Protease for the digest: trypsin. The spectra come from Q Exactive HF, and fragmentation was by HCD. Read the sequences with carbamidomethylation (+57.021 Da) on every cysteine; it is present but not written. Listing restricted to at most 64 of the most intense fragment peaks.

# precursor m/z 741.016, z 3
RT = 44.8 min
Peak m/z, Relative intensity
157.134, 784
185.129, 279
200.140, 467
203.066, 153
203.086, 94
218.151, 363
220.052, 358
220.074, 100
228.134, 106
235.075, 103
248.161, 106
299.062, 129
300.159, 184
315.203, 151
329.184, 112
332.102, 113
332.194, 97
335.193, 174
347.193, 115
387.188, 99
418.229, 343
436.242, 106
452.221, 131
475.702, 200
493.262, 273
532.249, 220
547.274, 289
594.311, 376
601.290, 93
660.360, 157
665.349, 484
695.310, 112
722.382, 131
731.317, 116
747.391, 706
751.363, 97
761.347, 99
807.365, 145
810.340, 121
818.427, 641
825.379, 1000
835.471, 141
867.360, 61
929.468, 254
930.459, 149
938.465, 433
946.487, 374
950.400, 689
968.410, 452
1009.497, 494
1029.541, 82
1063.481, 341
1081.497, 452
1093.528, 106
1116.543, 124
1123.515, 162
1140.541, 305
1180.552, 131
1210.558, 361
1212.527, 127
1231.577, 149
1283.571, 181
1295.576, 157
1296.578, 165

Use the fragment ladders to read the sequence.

The neutral mass calculated from the precursor m/z 741.016 and charge 3+ is 2220.026 Da.

y series | from C-terminus | start H2O + H+ (19.018):
y2 248.161: +229.143 = a gap (could be K + T, in either order)
y3 335.193: +87.032 = S
y4 436.242: +101.049 = T
y5 493.262: +57.020 = G
y6 594.311: +101.049 = T
y7 665.349: +71.038 = A
y8 825.379: +160.030 = C(+57.02)
y9 938.465: +113.086 = L/I
y10 1009.497: +71.032 = A
y11 1140.541: +131.044 = M
From the final y ion to the full peptide (MH+): 1080.49 = a gap, left open

b ladder, starting at 1.007 for a proton, read from the N-terminus:
b 452.221: +451.214 = a gap, left open
b 695.310: +243.089 = a gap (could be D + Q, or E + N, or G + W, in either order)
b 810.340: +115.030 = D
b 867.360: +57.020 = G
b 968.410: +101.050 = T
b 1081.497: +113.087 = L/I
b 1212.527: +131.030 = M
b 1283.571: +71.044 = A

These singly charged ions give only part of the sequence: [451.214][243.089]DGTLMALCATGTS[229.143]. I and L are not distinguished.

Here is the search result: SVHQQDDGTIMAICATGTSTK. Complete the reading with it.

451.214 Da is SVHQ, whose residues add up to 451.218.
243.089 Da is QD, whose residues add up to 243.086.
229.143 Da is TK, whose residues add up to 229.143.
Calculated mass 2220.015 Da; observed 2220.026 Da.

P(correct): 99%
Assigned peaks: internal MA 203.086, y2+ 248.161, y3+ 335.193, y4-H2O+ 418.229, y4+ 436.242, b4+ 452.221, b9-H2O++ 475.702, y5+ 493.262, b10-H2O++ 532.249, y6+ 594.311, y7+ 665.349, b6+ 695.310, y8-H2O+ 807.365, b7+ 810.340, y8+ 825.379, b8+ 867.360, y9+ 938.465, b9-H2O+ 950.400, b9+ 968.410, y10+ 1009.497, b10-H2O+ 1063.481, b10+ 1081.497, y11-NH3+ 1123.515, y11+ 1140.541, b11+ 1212.527, b12+ 1283.571
Another precursor seems to contribute: ALDSM[Oxidation]QASLEAEAK (2+), giving b2+ 185.129, y2+ 218.151, b3+ 300.159, y3+ 347.193, b4+ 387.188, y5+ 547.274, y6+ 660.360, y7+ 747.391, y8+ 818.427, y9+ 946.487, y10+ 1093.528, y11+ 1180.552, y12+ 1295.576